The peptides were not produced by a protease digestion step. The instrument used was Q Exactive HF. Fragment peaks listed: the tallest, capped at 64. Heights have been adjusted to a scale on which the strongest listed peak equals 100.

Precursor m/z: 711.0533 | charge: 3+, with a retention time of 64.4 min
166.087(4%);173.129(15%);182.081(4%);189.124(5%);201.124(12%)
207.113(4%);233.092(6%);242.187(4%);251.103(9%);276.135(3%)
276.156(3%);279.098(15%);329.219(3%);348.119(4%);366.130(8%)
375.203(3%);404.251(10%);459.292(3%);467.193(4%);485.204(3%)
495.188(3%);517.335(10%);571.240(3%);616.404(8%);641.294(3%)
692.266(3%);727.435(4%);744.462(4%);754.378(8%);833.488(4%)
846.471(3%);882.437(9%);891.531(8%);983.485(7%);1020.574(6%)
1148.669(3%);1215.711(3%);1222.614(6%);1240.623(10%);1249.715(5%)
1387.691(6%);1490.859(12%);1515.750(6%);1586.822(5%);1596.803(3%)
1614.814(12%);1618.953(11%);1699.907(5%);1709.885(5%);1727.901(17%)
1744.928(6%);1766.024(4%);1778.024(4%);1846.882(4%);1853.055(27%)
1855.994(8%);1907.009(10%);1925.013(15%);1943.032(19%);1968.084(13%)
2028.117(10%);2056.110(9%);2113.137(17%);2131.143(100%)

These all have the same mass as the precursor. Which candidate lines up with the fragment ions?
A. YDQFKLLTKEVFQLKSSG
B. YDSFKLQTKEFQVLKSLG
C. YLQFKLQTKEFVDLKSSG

The peptide is YDSFKLQTKEFQVLKSLG (B).

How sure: very strong
Fragment matches:
- 173.129: int(SL-CO)
- 189.124: y_2
- 201.124: int(SL)
- 242.187: int(KL)
- 251.103: a_2
- 276.135: int(FQ)
- 276.156: y_3
- 279.098: b_2
- 329.219: int(LKS)
- 348.119: b_3-H2O
- 366.130: b_3
- 375.203: int(FQV)
- 404.251: y_4
- 495.188: b_4-H2O
- 517.335: y_5
- 616.404: y_6
- 641.294: b_5
- 727.435: y_7-NH3
- 744.462: y_7
- 754.378: b_6
- 882.437: b_7
- 891.531: y_8
- 983.485: b_8
- 1020.574: y_9
- 1148.669: y_10
- 1222.614: b_10-H2O
- 1240.623: b_10
- 1249.715: y_11
- 1387.691: b_11
- 1490.859: y_13
- 1515.750: b_12
- 1586.822: a_13
- 1596.803: b_13-H2O
- 1614.814: b_13
- 1618.953: y_14
- 1699.907: a_14
- 1709.885: b_14-H2O
- 1727.901: b_14
- 1766.024: y_15
- 1853.055: y_16
- 1855.994: b_15
- 1925.013: b_16-H2O
- 1943.032: b_16
- 1968.084: y_17
- 2028.117: a_17
- 2056.110: b_17
- 2131.143: parent